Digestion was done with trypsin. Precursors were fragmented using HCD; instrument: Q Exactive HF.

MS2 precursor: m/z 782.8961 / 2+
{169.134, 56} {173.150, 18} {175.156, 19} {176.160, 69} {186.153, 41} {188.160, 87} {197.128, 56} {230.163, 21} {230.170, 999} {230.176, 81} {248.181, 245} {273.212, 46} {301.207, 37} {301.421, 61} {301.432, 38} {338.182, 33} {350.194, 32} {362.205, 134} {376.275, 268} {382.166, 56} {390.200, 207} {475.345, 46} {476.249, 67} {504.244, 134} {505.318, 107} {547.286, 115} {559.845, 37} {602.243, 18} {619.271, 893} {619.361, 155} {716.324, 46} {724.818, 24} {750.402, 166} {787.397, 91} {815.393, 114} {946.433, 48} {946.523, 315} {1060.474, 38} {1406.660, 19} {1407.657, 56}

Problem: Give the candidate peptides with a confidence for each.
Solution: (tmt)-C(cam)NDPVMNEK(tmt) (very high)

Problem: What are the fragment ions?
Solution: 169.13 -> int. PV-CO | 197.13 -> int. PV | 230.17 -> cleaved tag | 362.21 -> a1 | 376.28 -> y1 | 390.20 -> b1 | 476.25 -> a2 | 504.24 -> b2 | 505.32 -> y2 | 602.24 -> b3-NH3 | 619.27 -> b3 | 619.36 -> y3 | 716.32 -> b4 | 750.40 -> y4 | 787.40 -> a5 | 815.39 -> b5 | 946.43 -> b6 | 946.52 -> y6 | 1060.47 -> b7

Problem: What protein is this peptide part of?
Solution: Connector enhancer of kinase suppressor of ras 2 (Cnksr2, Q80YA9), residues 941 to 949.

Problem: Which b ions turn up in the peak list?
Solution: b1, b2, b3, b4, b5, b6 and b7.

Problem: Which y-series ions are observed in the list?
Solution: y1, y2, y3, y4 and y6.

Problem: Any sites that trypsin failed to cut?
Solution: No missed sites.